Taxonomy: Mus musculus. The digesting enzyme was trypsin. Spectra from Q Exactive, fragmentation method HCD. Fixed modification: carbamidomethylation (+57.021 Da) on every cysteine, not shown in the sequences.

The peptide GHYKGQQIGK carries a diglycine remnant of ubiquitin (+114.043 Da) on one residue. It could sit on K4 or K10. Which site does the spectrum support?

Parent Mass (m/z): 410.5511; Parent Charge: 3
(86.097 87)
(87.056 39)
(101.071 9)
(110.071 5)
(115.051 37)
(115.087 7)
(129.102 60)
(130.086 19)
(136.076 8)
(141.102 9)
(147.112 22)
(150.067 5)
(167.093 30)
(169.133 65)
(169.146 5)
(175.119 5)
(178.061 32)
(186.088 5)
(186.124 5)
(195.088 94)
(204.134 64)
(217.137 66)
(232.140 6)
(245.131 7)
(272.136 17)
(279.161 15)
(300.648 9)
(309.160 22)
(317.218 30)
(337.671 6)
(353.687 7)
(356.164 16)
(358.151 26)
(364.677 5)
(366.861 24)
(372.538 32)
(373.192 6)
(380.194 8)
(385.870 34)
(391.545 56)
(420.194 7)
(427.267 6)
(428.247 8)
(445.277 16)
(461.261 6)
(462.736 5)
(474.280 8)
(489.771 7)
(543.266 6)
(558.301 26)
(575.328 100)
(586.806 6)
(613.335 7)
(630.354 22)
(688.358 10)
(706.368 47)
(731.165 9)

With the modification on K4 there is a fit to y2 at 204.134, y3 at 317.218 and y6 at 630.354; with it on K10 there is not. Localized to K4: GHYK(gg)GQQIGK.

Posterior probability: 99%
Fragment annotation: 86.10 imm L/I | 101.07 imm Q | 110.07 imm H | 129.10 y1-H2O | 130.09 y1-NH3 | 136.08 imm Y | 147.11 y1 | 167.09 a2 | 186.12 y2-H2O | 195.09 b2 | 204.13 y2 | 300.65 b4 2+ | 317.22 y3 | 358.15 b3 | 391.55 y9 3+ | 427.27 y4-H2O | 428.25 y4-NH3 | 445.28 y4 | 543.27 HYK(gg) internal | 613.34 y6-NH3 | 630.35 y6